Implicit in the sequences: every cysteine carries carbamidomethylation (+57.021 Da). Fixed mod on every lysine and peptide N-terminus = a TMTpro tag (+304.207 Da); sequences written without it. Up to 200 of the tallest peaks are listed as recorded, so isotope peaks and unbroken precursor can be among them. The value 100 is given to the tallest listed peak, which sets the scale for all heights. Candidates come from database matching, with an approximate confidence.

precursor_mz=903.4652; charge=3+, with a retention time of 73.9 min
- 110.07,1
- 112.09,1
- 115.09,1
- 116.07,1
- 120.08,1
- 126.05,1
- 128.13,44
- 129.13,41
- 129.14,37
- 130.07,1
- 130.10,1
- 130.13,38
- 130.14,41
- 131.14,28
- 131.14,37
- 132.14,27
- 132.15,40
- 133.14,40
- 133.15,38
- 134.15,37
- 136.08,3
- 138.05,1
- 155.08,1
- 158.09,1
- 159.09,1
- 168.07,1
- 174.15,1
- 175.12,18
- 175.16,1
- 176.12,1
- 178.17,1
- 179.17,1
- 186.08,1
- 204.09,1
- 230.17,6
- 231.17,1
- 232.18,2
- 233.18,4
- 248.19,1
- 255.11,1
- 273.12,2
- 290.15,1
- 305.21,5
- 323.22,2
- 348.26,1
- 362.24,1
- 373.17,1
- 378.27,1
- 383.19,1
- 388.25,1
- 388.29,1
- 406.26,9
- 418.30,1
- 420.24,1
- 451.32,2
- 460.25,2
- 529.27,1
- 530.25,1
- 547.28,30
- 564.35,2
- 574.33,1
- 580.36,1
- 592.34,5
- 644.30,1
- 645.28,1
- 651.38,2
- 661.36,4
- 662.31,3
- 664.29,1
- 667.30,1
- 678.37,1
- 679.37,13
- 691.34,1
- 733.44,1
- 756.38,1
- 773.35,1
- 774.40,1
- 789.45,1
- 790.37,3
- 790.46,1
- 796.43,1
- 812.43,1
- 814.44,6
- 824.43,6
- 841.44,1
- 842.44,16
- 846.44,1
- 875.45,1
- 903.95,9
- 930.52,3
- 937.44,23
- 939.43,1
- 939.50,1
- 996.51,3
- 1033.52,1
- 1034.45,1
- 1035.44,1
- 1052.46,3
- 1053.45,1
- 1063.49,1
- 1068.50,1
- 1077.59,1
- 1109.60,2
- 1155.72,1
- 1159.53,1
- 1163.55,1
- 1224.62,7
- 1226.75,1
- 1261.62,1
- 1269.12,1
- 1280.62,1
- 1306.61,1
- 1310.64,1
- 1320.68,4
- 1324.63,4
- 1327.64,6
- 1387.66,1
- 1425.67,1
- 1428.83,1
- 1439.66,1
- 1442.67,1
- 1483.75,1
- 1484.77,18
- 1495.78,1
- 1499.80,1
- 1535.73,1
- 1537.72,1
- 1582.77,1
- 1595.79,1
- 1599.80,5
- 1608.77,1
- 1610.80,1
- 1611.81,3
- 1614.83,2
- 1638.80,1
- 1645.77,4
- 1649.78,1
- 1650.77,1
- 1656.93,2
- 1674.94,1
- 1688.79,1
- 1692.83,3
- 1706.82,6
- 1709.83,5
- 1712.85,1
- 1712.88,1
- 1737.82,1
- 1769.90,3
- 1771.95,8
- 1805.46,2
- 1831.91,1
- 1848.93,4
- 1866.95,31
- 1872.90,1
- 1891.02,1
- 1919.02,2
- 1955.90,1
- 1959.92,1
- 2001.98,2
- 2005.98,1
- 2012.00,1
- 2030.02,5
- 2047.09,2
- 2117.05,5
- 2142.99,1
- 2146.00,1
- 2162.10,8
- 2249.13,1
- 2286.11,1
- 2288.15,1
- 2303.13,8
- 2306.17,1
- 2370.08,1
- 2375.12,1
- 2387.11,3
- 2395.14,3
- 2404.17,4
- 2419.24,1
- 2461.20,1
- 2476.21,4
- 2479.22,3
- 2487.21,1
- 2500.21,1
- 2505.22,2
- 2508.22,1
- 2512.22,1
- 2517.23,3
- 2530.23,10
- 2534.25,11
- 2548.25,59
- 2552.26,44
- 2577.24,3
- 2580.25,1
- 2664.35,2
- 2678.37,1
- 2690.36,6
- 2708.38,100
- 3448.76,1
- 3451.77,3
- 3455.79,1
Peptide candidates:
- TWSYPGIDKDFQDSGLDR (secure, 99%)
PTMs: only the fixed ones | Matched intensity: 75% | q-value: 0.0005 | Protein match: Tubulin-specific chaperone C (Tbcc, M0R7S2) | Organism: Rattus norvegicus
Peak annotations: 175.12 y1 +R, 290.15 y2 +D, 460.25 y4 +GL, 547.28 y5 +S, 662.31 y6 +D, 790.37 y7 +Q, 937.44 y8 +F, 1052.46 y9 +D, 1484.77 y10 +K, 1599.80 y11 +D, 1712.88 y12 +I, 1769.90 y13 +G, 1866.95 y14 +P, 2030.02 y15 +Y, 2117.05 y16 +S, 2303.13 y17 +W, 406.26 b1 +T, 592.34 b2 +W, 679.37 b3 +S, 842.44 b4 +Y, 996.51 b6 +PG, 1109.60 b7 +I, 1224.62 b8 +D, 1656.93 b9 +K, 1771.95 b10 +D, 1919.02 b11 +F, 2047.09 b12 +Q, 2162.10 b13 +D, 2249.13 b14 +S, 2306.17 b15 +G, 2419.24 b16 +L, 2534.25 b17 +D, 158.09 y1-NH3, 273.12 y2-NH3, 529.27 y5-H2O, 530.25 y5-NH3, 644.30 y6-H2O, 645.28 y6-NH3, 773.35 y7-NH3, 1034.45 y9-H2O, 1035.44 y9-NH3, 1582.77 y11-NH3, 1848.93 y14-H2O, 2012.00 y15-H2O, 2286.11 y17-NH3, 574.33 b2-H2O, 661.36 b3-H2O, 824.43 b4-H2O, 2288.15 b15-H2O, 2517.23 b17-NH3, 378.27 a1, 564.35 a2, 651.38 a3, 814.44 a4, 1891.02 a11, 2708.38 prec, 155.08 internal PG, 373.17 internal DSGL, 383.19 internal PGID, 930.52 internal PGIDKD, 112.09 Imm-R-NH3, 120.08 Imm-F, 136.08 Imm-Y, 159.09 Imm-W, 305.21 cleaved tag, 128.13 reporter, 129.13 reporter, 129.14 reporter, 130.13 reporter, 130.14 reporter, 131.14 reporter, 131.14 reporter, 132.14 reporter, 132.15 reporter, 133.14 reporter, 133.15 reporter, 134.15 reporter, 176.12 y1 iso1

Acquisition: Sample species: Rattus norvegicus. The digestion used trypsin. The spectra were recorded on Q Exactive HF.